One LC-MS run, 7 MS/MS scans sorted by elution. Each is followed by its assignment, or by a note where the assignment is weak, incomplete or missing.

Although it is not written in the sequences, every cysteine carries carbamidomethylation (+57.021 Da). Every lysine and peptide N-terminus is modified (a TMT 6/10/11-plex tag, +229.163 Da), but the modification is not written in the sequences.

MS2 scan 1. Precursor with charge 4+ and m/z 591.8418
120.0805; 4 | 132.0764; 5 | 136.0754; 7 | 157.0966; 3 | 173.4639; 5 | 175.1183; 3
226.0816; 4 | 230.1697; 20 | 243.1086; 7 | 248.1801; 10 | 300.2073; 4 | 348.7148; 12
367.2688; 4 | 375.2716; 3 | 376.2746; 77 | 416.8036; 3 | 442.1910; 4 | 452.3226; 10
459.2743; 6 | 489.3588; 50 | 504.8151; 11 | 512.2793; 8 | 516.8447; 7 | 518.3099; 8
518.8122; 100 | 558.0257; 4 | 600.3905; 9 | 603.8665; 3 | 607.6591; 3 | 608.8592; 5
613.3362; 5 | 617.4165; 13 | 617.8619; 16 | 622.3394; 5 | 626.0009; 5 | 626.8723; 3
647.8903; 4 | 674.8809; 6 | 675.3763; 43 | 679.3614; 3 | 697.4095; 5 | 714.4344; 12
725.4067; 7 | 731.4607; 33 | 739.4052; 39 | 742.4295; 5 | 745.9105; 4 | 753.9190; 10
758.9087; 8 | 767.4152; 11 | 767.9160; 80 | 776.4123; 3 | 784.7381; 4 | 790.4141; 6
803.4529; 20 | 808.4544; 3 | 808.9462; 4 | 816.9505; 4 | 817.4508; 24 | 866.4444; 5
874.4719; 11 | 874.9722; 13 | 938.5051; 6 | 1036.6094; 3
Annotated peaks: 518.8122 = b6^2, 767.9160 = b11^2, 376.2746 = y1, 489.3588 = y2, 675.3763 = b9^2, 739.4052 = b10^2, 731.4607 = y4, 817.4508 = b12^2, 230.1697 = intact tag, 617.8619 = b8^2, 617.4165 = y3, 874.9722 = b13^2 iso1, 714.4344 = y4-NH3, 874.4719 = b13^2, 600.3905 = y3-NH3, 758.9087 = b11-H2O^2, 243.1086 = int(NQ), 136.0754 = imm. Y, 459.2743 = b3, 938.5051 = b14^2, 622.3394 = b4, 608.8592 = b8-H2O^2, 442.1910 = int(PTN[Deamidated]Q), 679.3614 = b5, 157.0966 = int(GV), 1036.6094 = b6
Likeliest peptide: GATYGKPTN[Deamidated]QGVNQLK, fairly high, 85% or GATYGKPTNQ[Deamidated]GVNQLK, very low, 15%
Modifications: deamidation on N9
Monoisotopic mass: 2363.3417 Da
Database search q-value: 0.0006
Protein match: Ribosomal protein L15 (CTHT_0002100, G0RZ88)
Protein positions: 78-93

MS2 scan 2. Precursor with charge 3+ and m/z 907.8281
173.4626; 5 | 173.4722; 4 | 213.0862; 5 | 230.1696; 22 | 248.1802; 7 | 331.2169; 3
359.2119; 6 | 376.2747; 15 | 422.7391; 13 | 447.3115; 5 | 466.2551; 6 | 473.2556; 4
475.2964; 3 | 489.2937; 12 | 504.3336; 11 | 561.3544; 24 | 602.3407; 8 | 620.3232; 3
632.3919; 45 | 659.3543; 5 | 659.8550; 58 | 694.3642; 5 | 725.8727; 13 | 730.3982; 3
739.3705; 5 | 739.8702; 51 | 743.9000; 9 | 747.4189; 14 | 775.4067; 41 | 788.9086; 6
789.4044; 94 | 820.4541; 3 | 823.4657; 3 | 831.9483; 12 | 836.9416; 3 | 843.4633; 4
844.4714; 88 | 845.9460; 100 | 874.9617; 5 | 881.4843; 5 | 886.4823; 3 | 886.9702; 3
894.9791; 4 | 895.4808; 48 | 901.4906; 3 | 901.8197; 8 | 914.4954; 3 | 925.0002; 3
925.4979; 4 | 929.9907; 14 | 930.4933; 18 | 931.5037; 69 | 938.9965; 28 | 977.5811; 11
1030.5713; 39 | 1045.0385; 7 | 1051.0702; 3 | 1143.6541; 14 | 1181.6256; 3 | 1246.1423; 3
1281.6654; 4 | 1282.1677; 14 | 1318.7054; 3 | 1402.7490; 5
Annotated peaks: 845.9460 = b10^2, 789.4044 = b9^2, 844.4714 = y7, 931.5037 = y8, 659.8550 = b7^2, 739.8702 = b8^2, 895.4808 = b11^2, 632.3919 = y5, 1030.5713 = y9, 938.9965 = b12^2, 561.3544 = y4, 230.1696 = intact tag, 930.4933 = b12-H2O^2 iso1, 376.2747 = y1, 1143.6541 = y10, 929.9907 = b12-H2O^2, 747.4189 = y6, 422.7391 = y7^2, 489.2937 = b4^2, 977.5811 = b4, 504.3336 = y3, 602.3407 = b6^2, 901.8197 = parent-NH3^3, 1045.0385 = b14^2, 359.2119 = b1, 466.2551 = y8^2, 1402.7490 = y12, 447.3115 = y2, 213.0862 = int(PD), 473.2556 = b2, 1318.7054 = b7, 901.4906 = parent-H2O^3, 886.4823 = b11-H2O^2, 730.3982 = y6-NH3, 1051.0702 = y16^2, 331.2169 = a1, 1181.6256 = y18^2, 620.3232 = b3, 886.9702 = b11-NH3^2, 836.9416 = b10-H2O^2
Likeliest peptide: ENFKPEDCVIVSPDAGGAK with an M+1 precursor, fairly high, 90%
Modifications: only the fixed ones
Monoisotopic mass: 2719.4460 Da
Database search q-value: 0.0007
Protein match: ribose-phosphate diphosphokinase (CTHT_0035470, G0S6S9)
Protein positions: 183-201

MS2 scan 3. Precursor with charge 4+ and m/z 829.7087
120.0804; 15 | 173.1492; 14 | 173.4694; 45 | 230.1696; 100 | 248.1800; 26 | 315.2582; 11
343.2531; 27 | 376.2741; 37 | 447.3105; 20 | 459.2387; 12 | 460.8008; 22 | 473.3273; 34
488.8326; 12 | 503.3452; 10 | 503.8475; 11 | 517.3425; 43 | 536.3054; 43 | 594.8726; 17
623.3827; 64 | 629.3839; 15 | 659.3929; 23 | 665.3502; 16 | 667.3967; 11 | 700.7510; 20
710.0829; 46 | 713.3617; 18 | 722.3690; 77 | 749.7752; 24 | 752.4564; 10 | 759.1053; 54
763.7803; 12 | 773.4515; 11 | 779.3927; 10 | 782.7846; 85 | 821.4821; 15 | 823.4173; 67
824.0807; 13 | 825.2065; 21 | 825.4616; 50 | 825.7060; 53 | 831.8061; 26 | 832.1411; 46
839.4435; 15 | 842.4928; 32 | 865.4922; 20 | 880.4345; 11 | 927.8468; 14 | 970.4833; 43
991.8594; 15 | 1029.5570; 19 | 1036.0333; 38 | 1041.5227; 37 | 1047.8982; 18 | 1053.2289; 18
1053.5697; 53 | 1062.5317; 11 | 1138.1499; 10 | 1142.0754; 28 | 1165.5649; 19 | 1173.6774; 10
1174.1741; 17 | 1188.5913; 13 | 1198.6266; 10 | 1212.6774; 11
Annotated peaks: no ion series assigned
Likeliest peptide: not identified

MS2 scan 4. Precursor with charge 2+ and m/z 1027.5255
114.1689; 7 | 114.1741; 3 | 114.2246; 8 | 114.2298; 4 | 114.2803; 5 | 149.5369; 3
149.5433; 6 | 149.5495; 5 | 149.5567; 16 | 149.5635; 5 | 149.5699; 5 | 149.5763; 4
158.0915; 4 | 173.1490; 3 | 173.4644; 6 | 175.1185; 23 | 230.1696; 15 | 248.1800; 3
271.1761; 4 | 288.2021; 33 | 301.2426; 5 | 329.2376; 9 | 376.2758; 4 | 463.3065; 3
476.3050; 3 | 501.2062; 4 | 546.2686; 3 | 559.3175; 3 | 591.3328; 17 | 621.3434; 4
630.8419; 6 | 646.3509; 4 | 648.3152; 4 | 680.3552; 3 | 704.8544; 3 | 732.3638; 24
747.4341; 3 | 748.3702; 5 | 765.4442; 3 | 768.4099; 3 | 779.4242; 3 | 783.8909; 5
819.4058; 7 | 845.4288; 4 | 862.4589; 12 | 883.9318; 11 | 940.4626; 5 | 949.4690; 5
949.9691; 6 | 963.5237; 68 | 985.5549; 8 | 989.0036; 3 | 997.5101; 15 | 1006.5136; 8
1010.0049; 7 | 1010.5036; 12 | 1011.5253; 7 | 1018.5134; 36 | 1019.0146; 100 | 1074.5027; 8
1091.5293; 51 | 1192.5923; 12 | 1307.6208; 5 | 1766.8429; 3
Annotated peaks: 1019.0146 = parent-NH3^2, 963.5237 = y9, 1091.5293 = b7, 1018.5134 = parent-H2O^2, 288.2021 = y2, 732.3638 = y13^2, 175.1185 = y1, 591.3328 = b3, 230.1696 = intact tag, 862.4589 = b5, 1192.5923 = y11, 883.9318 = b14^2, 329.2376 = b1, 1074.5027 = b7-NH3, 819.4058 = b13^2, 1307.6208 = y12, 301.2426 = a1, 783.8909 = b12^2, 940.4626 = b15^2, 748.3702 = b11^2, 271.1761 = y2-NH3, 648.3152 = b9^2, 501.2062 = int(DRDN), 646.3509 = y6, 845.4288 = b5-NH3, 158.0915 = y1-NH3, 704.8544 = b10^2, 747.4341 = b4, 1766.8429 = b14, 559.3175 = y5, 476.3050 = b2
Likeliest peptide: VFDRDNN[Deamidated]GFISAAELR, high, 99%
Modifications: deamidation on N7
Monoisotopic mass: 2053.0432 Da
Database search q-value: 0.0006
Protein match: Calmodulin (CTHT_0067840, G0SGW8)
Protein positions: 92-107

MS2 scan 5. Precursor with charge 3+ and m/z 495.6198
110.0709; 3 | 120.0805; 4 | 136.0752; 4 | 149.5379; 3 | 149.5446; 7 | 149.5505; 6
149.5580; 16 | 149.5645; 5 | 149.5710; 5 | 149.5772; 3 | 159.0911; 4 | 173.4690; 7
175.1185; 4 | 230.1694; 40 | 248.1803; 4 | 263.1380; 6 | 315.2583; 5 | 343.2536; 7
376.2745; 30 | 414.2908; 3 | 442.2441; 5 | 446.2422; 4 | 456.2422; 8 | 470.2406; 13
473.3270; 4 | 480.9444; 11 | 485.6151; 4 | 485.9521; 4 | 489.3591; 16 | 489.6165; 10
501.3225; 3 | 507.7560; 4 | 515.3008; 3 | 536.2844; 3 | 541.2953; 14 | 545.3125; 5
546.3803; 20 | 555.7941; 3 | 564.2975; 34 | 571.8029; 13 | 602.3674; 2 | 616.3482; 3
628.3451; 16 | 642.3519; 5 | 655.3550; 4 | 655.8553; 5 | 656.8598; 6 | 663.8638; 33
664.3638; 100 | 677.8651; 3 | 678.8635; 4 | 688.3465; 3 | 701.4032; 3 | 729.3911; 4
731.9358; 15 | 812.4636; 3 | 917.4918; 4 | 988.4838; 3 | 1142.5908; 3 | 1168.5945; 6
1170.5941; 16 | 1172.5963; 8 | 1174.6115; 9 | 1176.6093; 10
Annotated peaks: 230.1694 = intact tag, 376.2745 = y1, 546.3803 = y3, 489.3591 = y2, 571.8029 = y8^2, 489.6165 = parent-H2O^3, 343.2536 = b1, 315.2583 = a1, 442.2441 = y5^2, 473.3270 = a3, 159.0911 = imm. W, 501.3225 = b3, 414.2908 = b2, 1142.5908 = y8, 536.2844 = y7^2, 602.3674 = b4
Likeliest peptide: IASTWEGIK with a sodium ion in place of a proton (+21.982 Da); the site is not settled, fairly high, 90%
Protein match: Transaldolase (CTHT_0013420, G0S1F6)
Protein positions: 130-138

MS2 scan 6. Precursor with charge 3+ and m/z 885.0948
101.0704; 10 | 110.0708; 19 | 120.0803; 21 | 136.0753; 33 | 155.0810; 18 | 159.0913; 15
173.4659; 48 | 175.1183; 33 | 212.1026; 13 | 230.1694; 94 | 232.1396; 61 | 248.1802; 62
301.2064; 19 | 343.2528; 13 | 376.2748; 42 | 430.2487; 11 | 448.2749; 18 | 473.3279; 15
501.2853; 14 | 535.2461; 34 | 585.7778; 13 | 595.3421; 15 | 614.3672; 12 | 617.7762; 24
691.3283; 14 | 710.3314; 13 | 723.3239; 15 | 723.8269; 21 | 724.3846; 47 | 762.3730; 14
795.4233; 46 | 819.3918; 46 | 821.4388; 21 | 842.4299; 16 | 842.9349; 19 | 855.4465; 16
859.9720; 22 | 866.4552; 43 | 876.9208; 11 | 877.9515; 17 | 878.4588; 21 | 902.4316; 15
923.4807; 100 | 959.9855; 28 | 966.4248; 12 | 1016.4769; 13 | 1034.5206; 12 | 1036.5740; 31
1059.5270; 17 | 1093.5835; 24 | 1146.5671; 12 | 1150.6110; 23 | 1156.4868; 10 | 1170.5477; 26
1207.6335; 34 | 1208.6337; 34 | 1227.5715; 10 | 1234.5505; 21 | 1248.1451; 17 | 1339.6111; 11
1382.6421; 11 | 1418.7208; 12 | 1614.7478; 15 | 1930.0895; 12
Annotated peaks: 923.4807 = b7, 230.1694 = intact tag, 232.1396 = y2, 724.3846 = b4, 819.3918 = y9, 795.4233 = b5, 866.4552 = b6, 1208.6337 = b11 iso1, 1207.6335 = b11, 535.2461 = y5, 175.1183 = y1, 1170.5477 = y13-CH4SO, 1093.5835 = b9, 617.7762 = y13^2, 1150.6110 = b10, 120.0803 = imm. F, 1234.5505 = y13, 723.8269 = y16^2 iso1, 301.2064 = b1, 448.2749 = b2, 155.0810 = int(GP), 723.3239 = y16^2, 595.3421 = b3, 902.4316 = y10-CH4SO, 691.3283 = y16-CH4SO^2, 762.3730 = y8, 1016.4769 = y11-CH4SO, 212.1026 = int(GGP), 585.7778 = y13-CH4SO^2, 966.4248 = y10, 1418.7208 = b14, 1227.5715 = y14-CH4SO
Likeliest peptide: AFFEAAGLGGGPGGPGNM[Oxidation]GGGLSTDGR with an M+1 precursor, high, 99%
Modifications: oxidation on M18
Monoisotopic mass: 2651.2601 Da
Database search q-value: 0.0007
Protein match: V-type proton ATPase subunit (CTHT_0006530, G0RYF7)
Protein positions: 276-302

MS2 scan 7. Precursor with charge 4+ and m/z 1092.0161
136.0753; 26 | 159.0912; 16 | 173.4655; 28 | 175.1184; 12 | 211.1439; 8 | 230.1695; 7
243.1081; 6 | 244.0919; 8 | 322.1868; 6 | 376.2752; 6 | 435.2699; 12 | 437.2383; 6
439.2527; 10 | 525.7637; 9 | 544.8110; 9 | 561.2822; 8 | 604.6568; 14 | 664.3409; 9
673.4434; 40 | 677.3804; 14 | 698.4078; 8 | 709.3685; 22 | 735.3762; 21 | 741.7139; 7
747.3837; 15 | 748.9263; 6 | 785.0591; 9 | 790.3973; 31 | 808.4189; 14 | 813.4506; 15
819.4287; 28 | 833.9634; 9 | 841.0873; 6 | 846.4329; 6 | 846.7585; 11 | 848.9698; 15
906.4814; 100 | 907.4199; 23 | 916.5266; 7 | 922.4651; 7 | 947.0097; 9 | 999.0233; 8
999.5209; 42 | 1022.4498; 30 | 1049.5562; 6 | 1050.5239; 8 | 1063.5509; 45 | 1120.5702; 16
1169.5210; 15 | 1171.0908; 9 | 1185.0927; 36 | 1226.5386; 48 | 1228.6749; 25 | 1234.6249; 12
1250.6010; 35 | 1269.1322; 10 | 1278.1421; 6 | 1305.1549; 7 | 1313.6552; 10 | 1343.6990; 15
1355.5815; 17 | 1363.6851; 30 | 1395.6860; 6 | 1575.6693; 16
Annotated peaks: 906.4814 = b14^2, 1226.5386 = y11, 1063.5509 = b16^2, 999.5209 = b15^2, 1185.0927 = b18^2, 790.3973 = b18^3, 1022.4498 = y9, 819.4287 = b5, 136.0753 = imm. Y, 907.4199 = y8, 709.3685 = b16^3, 735.3762 = y6, 1355.5815 = y12, 1575.6693 = y14, 1120.5702 = b17^2, 159.0912 = imm. W, 747.3837 = b17^3, 813.4506 = b12^2, 1169.5210 = y10, 848.9698 = b13^2, 604.6568 = b14^3, 435.2699 = y3, 175.1184 = y1, 1234.6249 = b19^2, 1269.1322 = b20-H2O^2, 1313.6552 = b21^2, 544.8110 = b7^2, 664.3409 = y5, 211.1439 = int(PI), 244.0919 = int(NE), 698.4078 = b10^2, 230.1695 = intact tag, 1305.1549 = b21-NH3^2, 322.1868 = y2, 748.9263 = b11^2, 243.1081 = int(QN), 1278.1421 = b20^2
Likeliest peptide: LHSHDIRPPITEADWQNEVSAYGYEGFDGDANDLFR with an M+1 precursor, high, 99%
Modifications: only the fixed ones
Monoisotopic mass: 4363.0409 Da
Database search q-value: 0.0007
Protein match: Dolichyl-phosphate-mannose--protein mannosyltransferase (CTHT_0011540, G0S0X1)
Protein positions: 434-469

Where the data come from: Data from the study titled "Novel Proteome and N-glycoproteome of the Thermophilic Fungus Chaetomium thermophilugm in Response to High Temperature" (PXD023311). The sample analysed here came from Thermochaetoides thermophila. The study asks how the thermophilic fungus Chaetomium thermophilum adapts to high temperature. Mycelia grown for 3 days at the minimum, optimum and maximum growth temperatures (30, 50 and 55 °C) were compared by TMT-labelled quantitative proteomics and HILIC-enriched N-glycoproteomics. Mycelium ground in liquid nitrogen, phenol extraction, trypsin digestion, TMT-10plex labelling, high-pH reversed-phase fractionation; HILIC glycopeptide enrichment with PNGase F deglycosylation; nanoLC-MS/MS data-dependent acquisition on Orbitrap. Conditions of this sample: strain: CGMCC 3.17990; material: mycelium; medium: CCM medium; time: 3 days growth; temperature: 30, 50 and 55 °C mixed in one TMT set; fraction: 13. The digestion used trypsin. Instrument and fragmentation method: Q Exactive Plus, HCD.